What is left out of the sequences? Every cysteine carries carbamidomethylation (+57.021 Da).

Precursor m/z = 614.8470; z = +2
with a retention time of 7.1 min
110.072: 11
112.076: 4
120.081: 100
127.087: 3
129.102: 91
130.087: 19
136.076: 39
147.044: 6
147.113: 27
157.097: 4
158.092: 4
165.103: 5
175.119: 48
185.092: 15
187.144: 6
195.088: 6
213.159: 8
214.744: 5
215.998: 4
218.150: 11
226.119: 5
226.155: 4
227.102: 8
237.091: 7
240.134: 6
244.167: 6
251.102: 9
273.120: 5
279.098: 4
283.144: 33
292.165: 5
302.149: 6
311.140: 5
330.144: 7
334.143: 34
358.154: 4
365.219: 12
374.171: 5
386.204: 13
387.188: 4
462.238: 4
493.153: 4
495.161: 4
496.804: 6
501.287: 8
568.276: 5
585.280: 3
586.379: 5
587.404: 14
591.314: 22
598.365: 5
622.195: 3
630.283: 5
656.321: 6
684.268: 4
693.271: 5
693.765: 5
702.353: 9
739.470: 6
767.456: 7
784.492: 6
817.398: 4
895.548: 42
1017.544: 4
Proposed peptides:
  VANRLNVKPSM, very likely, 90%
Modifications: none; Share of listed intensity explained: 15%; Bonds covered: 3 of 10; Taxon: Brachypodium distachyon; Residues the ladder does not order: V1-V7, S10-M11
Fragment matches:
ion	m/z
y2 +SM	237.091
y3 +P	334.143
y4 +K	462.238
b7	767.456
b8 +K	895.548
b9^2 +P	496.804
y7-17^2	386.204

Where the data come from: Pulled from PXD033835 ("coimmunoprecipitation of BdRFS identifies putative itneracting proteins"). Sample origin: Brachypodium distachyon. Conditions of this sample: material: leaf; health: healthy; extract: co-immunoprecipitation eluate, in-gel trypsin digest. The enzyme used for digestion was trypsin. MS/MS on Q Exactive HF, fragmentation by HCD.